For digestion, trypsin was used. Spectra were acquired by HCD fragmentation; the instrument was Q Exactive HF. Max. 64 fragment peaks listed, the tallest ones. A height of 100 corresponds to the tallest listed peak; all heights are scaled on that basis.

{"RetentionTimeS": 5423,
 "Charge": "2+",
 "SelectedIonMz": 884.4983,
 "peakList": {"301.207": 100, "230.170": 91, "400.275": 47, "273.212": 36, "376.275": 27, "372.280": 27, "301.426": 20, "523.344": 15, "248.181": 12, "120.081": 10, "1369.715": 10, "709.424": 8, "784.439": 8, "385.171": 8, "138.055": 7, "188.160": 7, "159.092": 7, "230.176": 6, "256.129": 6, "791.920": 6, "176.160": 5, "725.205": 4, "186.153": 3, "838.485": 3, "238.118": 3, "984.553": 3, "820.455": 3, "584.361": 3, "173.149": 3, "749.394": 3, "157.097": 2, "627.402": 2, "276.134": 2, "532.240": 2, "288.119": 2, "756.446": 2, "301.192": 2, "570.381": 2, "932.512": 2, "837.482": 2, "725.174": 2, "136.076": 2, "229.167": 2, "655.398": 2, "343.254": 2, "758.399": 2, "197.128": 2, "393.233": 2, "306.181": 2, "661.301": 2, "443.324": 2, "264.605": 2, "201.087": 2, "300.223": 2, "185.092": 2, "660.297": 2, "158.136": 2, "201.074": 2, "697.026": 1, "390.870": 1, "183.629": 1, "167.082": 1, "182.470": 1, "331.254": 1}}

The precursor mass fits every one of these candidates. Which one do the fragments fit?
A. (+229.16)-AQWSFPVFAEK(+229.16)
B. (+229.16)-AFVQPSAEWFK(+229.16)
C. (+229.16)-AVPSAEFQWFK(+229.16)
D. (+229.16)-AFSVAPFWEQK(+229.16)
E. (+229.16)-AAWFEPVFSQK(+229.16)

Answer: C

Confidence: 99%
Fragment matches: 120.08: immonium F; 157.10: int PS-CO; 159.09: immonium W; 167.08: int PS-H2O; 185.09: int PS; 197.13: int VP; 201.09: int AE; 230.17: tag ion; 238.12: int PSA-H2O; 256.13: int PSA; 273.21: a1; 276.13: int FQ; 288.12: int SAE; 301.21: b1; 372.28: a2; 376.28: y1; 385.17: int PSAE; 400.28: b2; 523.34: y2; 532.24: int PSAEF; 584.36: b4; 627.40: a5; 655.40: b5; 660.30: int PSAEFQ; 709.42: y3; 756.45: a6; 784.44: b6; 820.46: y4-NH3; 837.48: y4; 984.55: y5